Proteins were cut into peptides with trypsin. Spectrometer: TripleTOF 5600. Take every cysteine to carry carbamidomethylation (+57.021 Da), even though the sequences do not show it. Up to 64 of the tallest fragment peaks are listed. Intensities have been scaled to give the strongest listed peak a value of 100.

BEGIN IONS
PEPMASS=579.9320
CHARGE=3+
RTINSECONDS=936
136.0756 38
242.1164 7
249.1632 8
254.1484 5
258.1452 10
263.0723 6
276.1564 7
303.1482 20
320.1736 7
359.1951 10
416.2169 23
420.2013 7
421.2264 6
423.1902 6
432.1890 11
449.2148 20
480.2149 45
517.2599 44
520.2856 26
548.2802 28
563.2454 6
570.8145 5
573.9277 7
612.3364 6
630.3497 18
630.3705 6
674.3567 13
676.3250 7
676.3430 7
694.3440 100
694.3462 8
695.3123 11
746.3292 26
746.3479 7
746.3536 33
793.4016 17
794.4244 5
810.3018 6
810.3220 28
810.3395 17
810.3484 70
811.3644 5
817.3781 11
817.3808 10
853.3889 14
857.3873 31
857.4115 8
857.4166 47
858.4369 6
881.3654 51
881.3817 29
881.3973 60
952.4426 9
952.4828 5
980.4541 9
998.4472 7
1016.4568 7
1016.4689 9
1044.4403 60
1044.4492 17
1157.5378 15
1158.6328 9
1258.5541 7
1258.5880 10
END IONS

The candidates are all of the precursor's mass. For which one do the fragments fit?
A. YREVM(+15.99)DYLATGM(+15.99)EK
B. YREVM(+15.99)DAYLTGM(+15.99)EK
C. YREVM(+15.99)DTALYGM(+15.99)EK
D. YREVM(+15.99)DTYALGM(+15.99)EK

(B)
Looking at matched b and y ions, we get 10 for A, 14 for B, 9 for C and 9 for D.

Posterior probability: 99%
Peak assignments: 136.0756 -> immonium Y, 258.1452 -> y2-18, 263.0723 -> M(+15.99)D internal, 276.1564 -> y2, 303.1482 -> b2-17, 320.1736 -> b2, 359.1951 -> y3-64, 416.2169 -> y4-64, 420.2013 -> y7-18^2+, 421.2264 -> a3, 423.1902 -> y3, 432.1890 -> b3-17, 449.2148 -> b3, 480.2149 -> y4, 517.2599 -> y5-64, 520.2856 -> a4, 548.2802 -> b4, 563.2454 -> y5-18, 573.9277 -> prec-18^3+, 630.3497 -> y6-64, 676.3250 -> y6-18, 694.3440 -> y6, 695.3123 -> b5, 746.3479 -> b6-64, 810.3484 -> b6, 853.3889 -> a7, 857.4115 -> y7, 881.3817 -> b7, 980.4541 -> b8-64, 1016.4568 -> a8, 1044.4492 -> b8, 1157.5378 -> b9, 1258.5880 -> b10